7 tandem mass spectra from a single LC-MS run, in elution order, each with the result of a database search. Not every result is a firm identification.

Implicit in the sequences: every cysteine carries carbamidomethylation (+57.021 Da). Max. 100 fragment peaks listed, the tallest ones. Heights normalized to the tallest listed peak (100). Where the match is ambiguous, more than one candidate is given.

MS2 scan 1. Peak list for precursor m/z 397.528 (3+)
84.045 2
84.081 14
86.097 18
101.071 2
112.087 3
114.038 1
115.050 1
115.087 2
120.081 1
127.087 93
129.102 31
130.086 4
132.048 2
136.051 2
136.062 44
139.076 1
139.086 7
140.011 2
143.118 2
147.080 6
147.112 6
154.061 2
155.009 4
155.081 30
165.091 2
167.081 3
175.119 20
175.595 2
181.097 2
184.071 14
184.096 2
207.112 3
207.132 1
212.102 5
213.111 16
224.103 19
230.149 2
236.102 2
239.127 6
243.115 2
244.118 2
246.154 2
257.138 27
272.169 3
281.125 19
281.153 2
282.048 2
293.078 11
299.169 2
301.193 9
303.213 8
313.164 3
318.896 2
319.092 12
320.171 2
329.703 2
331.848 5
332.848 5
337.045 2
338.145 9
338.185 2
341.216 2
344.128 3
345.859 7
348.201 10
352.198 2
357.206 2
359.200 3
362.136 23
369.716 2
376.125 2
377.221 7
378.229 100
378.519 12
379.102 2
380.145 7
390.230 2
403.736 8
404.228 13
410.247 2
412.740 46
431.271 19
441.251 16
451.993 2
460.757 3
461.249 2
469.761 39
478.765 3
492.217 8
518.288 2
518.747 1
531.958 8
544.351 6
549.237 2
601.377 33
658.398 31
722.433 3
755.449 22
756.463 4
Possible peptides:
  GPGGS[Phospho]PGGLQKR, probability 0.99
Modified residues: phosphorylation on S5
Molecular formula: C46H80N17O18P
Calculated mass: 1189.5605 Da
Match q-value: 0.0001
Order not shown by the fragments: G4-S5
Assigned peaks: 84.045 (immonium Q-NH3); 84.081 (immonium K-NH3); 86.097 (immonium L/I); 101.071 (immonium Q); 112.087 (immonium R-NH3); 115.050 (int(GG)); 127.087 (a2); 155.081 (b2); 175.119 (y1); 212.102 (b3); 282.048 (int(GGS[Phospho])); 299.169 (int(GLQ)); 301.193 (y5++); 303.213 (y2); 329.703 (y6++); 338.145 (b5-H3PO4); 369.716 (y7-NH3++); 378.229 (y7++); 378.519 (y11+++); 379.102 (int(PGGS[Phospho])); 412.740 (y8-H3PO4++); 431.271 (y3); 441.251 (y9-H3PO4++); 469.761 (y10-H3PO4++); 492.217 (b7-H3PO4); 518.288 (y11-H3PO4++); 518.747 (y10++); 544.351 (y4); 549.237 (b8-H3PO4); 601.377 (y5); 658.398 (y6); 755.449 (y7)

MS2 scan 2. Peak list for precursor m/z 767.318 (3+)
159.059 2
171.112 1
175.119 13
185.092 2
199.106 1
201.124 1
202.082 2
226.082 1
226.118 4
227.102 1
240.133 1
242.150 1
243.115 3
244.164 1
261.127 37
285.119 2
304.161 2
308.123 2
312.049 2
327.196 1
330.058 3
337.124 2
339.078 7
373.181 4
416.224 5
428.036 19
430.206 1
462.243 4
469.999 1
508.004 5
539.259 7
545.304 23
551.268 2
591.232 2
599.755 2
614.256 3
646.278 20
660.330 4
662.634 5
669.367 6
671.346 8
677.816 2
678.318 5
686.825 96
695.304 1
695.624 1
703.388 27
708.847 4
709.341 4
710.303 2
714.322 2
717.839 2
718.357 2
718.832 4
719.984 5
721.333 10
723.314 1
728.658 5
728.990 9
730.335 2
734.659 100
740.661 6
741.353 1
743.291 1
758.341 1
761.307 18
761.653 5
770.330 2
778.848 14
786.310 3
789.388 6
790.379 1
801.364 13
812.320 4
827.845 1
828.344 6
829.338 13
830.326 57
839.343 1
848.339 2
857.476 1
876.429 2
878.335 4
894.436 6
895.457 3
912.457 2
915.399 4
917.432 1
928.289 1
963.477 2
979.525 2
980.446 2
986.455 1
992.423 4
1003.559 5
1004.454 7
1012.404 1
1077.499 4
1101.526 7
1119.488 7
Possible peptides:
  TDRGTDDS[Phospho]PRDSQEDLQER, probability 0.99
Modified residues: phosphorylation on S8
Molecular formula: C85H139N30O43P
Calculated mass: 2298.9350 Da
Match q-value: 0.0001
Order not shown by the fragments: T1-R3, T5-D6, P9-R10, Q13-E14, L16-Q17
Assigned peaks: 175.119 (y1); 242.150 (int(LQ)); 304.161 (y2); 373.181 (b3); 430.206 (b4); 545.304 (y4); 591.232 (b10++); 599.755 (b11-H3PO4++); 646.278 (b6); 660.330 (y5); 677.816 (y11-H2O++); 678.318 (y11-NH3++); 686.825 (y11++); 721.333 (y12-H3PO4++); 734.659 (prec-H3PO4+++); 743.291 (b7-H2O); 761.307 (b7); 761.653 (prec-NH3+++); 770.330 (y12++); 778.848 (y13-H3PO4++); 827.845 (y13++); 829.338 (b15-H3PO4++); 830.326 (b8-H3PO4); 878.335 (b15++); 915.399 (y16-H3PO4++); 917.432 (y7); 986.455 (y8-H2O); 1004.454 (y8); 1119.488 (y9)

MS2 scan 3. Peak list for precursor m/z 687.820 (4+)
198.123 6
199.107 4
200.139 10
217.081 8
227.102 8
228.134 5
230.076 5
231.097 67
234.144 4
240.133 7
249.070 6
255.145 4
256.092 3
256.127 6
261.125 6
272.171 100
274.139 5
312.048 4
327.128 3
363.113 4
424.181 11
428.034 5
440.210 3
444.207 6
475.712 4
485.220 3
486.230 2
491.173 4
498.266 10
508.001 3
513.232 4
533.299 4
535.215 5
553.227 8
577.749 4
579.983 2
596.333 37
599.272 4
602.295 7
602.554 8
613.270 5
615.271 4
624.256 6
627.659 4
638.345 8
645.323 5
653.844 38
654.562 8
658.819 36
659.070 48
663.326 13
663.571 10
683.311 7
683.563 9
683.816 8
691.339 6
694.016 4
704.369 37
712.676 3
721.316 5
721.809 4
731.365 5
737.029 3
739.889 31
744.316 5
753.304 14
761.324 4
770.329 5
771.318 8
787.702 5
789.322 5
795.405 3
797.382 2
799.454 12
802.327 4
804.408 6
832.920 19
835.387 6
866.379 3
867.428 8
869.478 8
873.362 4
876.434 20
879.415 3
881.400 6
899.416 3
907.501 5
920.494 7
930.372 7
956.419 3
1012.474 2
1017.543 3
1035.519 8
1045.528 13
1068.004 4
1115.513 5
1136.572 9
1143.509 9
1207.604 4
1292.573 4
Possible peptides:
  EDS[Phospho]KEAEKSGEATDGARPQALPEPR, probability 0.85
  EDSKEAEKS[Phospho]GEATDGARPQALPEPR, probability 0.10
Same sequence; the site is what is uncertain.
Modified residues: phosphorylation on S3
Molecular formula: C109H179N34O47P
Calculated mass: 2747.2399 Da
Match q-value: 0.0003
Order not shown by the fragments: E1-D2, S3-K4, A6-K8, G15-R17, P18-L21, P22-E23, P24-R25
Assigned peaks, taking the likeliest candidate: 199.107 (int(PE-CO)); 217.081 (a2); 227.102 (int(PE)); 255.145 (y2-NH3); 272.171 (y2); 498.266 (y4); 596.333 (y11++); 653.844 (y12++); 663.326 (prec-H3PO4++++); 663.571 (prec-H3PO4++++ isotope); 683.311 (prec-H2O++++); 683.563 (prec-NH3++++); 683.816 (prec-NH3++++ isotope); 694.016 (y20+++); 704.369 (y13++); 737.029 (y21+++); 739.889 (y14++); 771.318 (b7-H3PO4); 795.405 (y15-H2O++); 804.408 (y15++); 832.920 (y16++); 835.387 (y23+++); 867.428 (y17-H2O++); 876.434 (y17++); 899.416 (b8-H3PO4); 907.501 (y8)

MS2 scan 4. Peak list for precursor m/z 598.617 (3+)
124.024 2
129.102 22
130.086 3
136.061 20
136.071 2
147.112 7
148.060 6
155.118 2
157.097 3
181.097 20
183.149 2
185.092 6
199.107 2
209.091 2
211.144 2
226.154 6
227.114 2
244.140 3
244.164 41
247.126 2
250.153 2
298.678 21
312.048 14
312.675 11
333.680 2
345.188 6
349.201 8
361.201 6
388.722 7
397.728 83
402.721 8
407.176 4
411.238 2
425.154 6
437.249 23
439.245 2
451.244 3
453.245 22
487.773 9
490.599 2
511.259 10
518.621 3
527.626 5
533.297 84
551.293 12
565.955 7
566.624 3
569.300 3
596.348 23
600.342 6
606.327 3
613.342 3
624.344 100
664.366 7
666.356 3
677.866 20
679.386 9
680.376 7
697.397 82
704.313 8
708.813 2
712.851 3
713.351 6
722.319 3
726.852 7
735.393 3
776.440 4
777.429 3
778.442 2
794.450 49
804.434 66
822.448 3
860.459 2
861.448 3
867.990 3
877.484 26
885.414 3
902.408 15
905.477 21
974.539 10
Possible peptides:
  SRTPS[Phospho]LPT[Phospho]PPAREPK, probability 0.55
  SRT[Phospho]PSLPT[Phospho]PPAREPK, probability 0.35
  S[Phospho]RTPSLPT[Phospho]PPAREPK, probability 0.10
Same sequence; the site is what is uncertain.
Assigned peaks, taking the likeliest candidate: 129.102 (y1-H2O); 130.086 (y1-NH3); 147.112 (y1); 181.097 (int(TP-H2O)); 183.149 (int(LP-CO)); 199.107 (int(TP)); 211.144 (int(LP)); 226.154 (y2-H2O); 227.114 (b2-NH3); 244.140 (b2); 244.164 (y2); 312.675 (b6-H3PO4++); 345.188 (b3); 349.201 (y6++); 361.201 (b7-H3PO4++); 388.722 (y7-H2O++); 397.728 (y7++); 439.245 (y8-H3PO4++); 487.773 (y9-H3PO4++); 511.259 (b5-H3PO4); 551.293 (int(PPARE)); 565.955 (prec-H3PO4+++); 600.342 (y5); 624.344 (b6-H3PO4); 679.386 (y6-H2O); 680.376 (y6-NH3); 697.397 (y6); 704.313 (b6-H2O); 722.319 (b6); 726.852 (b13-H3PO4++); 776.440 (y7-H2O); 777.429 (y7-NH3); 794.450 (y7); 877.484 (y8-H3PO4); 902.408 (b8-H3PO4); 974.539 (y9-H3PO4)

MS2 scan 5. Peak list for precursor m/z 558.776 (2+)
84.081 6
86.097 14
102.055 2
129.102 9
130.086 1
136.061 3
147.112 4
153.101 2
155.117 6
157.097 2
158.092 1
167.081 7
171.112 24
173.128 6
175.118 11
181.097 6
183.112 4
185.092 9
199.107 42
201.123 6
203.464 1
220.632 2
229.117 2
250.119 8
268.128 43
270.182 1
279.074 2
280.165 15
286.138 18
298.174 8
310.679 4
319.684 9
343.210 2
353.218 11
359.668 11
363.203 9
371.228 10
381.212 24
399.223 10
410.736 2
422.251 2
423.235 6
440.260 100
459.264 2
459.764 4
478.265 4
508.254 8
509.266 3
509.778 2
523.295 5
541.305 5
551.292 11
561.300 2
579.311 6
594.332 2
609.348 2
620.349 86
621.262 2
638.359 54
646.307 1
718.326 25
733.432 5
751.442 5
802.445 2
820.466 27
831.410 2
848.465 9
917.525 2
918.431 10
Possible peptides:
  TPSLPT[Phospho]PPAR, probability 0.99
Modified residues: phosphorylation on T6
Molecular formula: C46H78N13O17P
Calculated mass: 1115.5376 Da
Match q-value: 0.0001
Order not shown by the fragments: P5-T6, P8-A9
Assigned peaks: 86.097 (immonium L/I); 157.097 (int(PS-CO)); 158.092 (y1-NH3); 167.081 (int(PS-H2O)); 171.112 (a2); 173.128 (int(SL-CO)); 175.118 (y1); 181.097 (b2-H2O); 183.112 (int(SL-H2O)); 185.092 (int(PS)); 199.107 (b2); 201.123 (int(SL)); 268.128 (b3-H2O); 279.074 (int(PT[Phospho])); 280.165 (int(PSL-H2O)); 286.138 (b3); 298.174 (int(PSL)); 310.679 (y6-H3PO4++); 343.210 (y3); 359.668 (y6++); 371.228 (a4); 381.212 (b4-H2O); 399.223 (b4); 410.736 (y8-H3PO4++); 422.251 (y4-H2O); 423.235 (y4-NH3); 440.260 (y4); 459.264 (y9-H3PO4++); 478.265 (b5-H2O); 508.254 (y9++); 523.295 (y5-H3PO4); 579.311 (b6-H3PO4); 620.349 (y6-H3PO4); 718.326 (y6); 733.432 (y7-H3PO4); 820.466 (y8-H3PO4); 831.410 (y7); 917.525 (y9-H3PO4)

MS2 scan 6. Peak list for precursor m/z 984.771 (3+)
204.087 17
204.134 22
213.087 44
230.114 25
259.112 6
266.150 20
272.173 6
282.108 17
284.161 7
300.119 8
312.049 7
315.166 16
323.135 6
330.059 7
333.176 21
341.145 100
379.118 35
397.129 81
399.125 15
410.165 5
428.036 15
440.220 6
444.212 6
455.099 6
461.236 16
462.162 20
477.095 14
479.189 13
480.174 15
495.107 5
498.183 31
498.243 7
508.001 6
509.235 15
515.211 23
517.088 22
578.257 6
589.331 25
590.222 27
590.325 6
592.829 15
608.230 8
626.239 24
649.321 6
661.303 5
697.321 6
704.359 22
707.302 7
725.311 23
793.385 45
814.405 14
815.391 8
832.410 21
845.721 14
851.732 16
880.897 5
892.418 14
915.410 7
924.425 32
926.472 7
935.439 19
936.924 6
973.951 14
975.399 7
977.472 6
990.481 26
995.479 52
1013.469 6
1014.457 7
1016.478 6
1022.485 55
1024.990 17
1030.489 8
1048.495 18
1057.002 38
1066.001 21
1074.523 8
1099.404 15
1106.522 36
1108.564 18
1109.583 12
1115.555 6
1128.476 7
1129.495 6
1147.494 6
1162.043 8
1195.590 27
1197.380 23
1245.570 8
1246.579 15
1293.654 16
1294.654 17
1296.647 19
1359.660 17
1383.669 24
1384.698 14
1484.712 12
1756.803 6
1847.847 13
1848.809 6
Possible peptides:
  QSSPDQVS[Phospho]PVSEM[Oxidation]TSTSLYQDKQEGK, probability 0.90
Modified residues: phosphorylation on S8 and oxidation on M13
Molecular formula: C118H191N32O52PS
Calculated mass: 2951.2743 Da
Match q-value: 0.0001
Order not shown by the fragments: Q1-D5, Q6-S8, E12-M13, G25-K26
Assigned peaks: 204.134 (y2); 266.150 (int(PVS-H2O)); 282.108 (int(SPD-H2O)); 284.161 (int(PVS)); 300.119 (int(SPD)); 315.166 (y3-H2O); 333.176 (y3); 341.145 (int(PDQ)); 444.212 (y4-NH3); 461.236 (y4); 498.183 (b5-NH3); 498.243 (y8++); 515.211 (b5); 589.331 (y5); 626.239 (b6-NH3); 704.359 (y6); 725.311 (b7-NH3); 814.405 (y7-H2O); 815.391 (y7-NH3); 832.410 (y7); 880.897 (y15++); 892.418 (y16-CH4SO++); 915.410 (y16-H2O++); 924.425 (y16++); 973.951 (y17++); 977.472 (y8-H2O); 990.481 (y18-CH4SO++); 995.479 (y8); 1013.469 (y18-H2O++); 1022.485 (y18++); 1057.002 (y19-H3PO4++); 1106.522 (y20-H3PO4++); 1108.564 (y9); 1195.590 (y10); 1296.647 (y11); 1383.669 (y12); 1484.712 (y13); 1847.847 (y16)

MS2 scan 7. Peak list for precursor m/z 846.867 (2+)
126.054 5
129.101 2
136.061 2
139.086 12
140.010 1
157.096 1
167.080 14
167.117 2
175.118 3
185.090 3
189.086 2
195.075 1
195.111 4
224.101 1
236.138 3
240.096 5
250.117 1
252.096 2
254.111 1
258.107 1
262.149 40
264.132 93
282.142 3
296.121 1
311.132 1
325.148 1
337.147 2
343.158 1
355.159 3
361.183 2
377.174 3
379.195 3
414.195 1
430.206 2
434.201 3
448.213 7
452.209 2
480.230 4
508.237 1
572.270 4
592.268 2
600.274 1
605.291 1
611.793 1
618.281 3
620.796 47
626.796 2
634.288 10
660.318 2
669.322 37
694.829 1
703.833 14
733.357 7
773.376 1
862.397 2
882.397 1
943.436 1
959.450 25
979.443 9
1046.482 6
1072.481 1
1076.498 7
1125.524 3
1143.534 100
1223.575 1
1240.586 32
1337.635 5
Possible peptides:
  STS[Phospho]PPPSPEVWADSR, probability 0.99
Modified residues: phosphorylation on S3
Molecular formula: C70H106N19O28P
Calculated mass: 1691.7192 Da
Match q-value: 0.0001
Order not shown by the fragments: S1-T2
Assigned peaks: 157.096 (int(PS-CO)); 167.080 (int(PS-H2O)); 167.117 (int(PP-CO)); 175.118 (y1); 185.090 (int(PS)); 189.086 (b2); 195.111 (int(PP)); 258.107 (b3-H3PO4); 262.149 (y2); 264.132 (int(PPS-H2O)); 282.142 (int(PPS)); 355.159 (b4-H3PO4); 377.174 (y3); 379.195 (int(PPPS)); 448.213 (y4); 452.209 (b5-H3PO4); 480.230 (y8++); 508.237 (int(PPSPE)); 572.270 (y10++); 605.291 (int(PPPSPE)); 611.793 (y11-H2O++); 620.796 (y11++); 634.288 (y5); 660.318 (y12-H2O++); 669.322 (y12++); 703.833 (y13-H3PO4++); 733.357 (y6); 862.397 (y7); 959.450 (y8); 1046.482 (y9); 1125.524 (y10-H2O); 1143.534 (y10); 1240.586 (y11); 1337.635 (y12)

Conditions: Organisms in this study: Macaca mulatta and Rattus norvegicus. The enzyme used for digestion was trypsin. Instrument used: Q Exactive.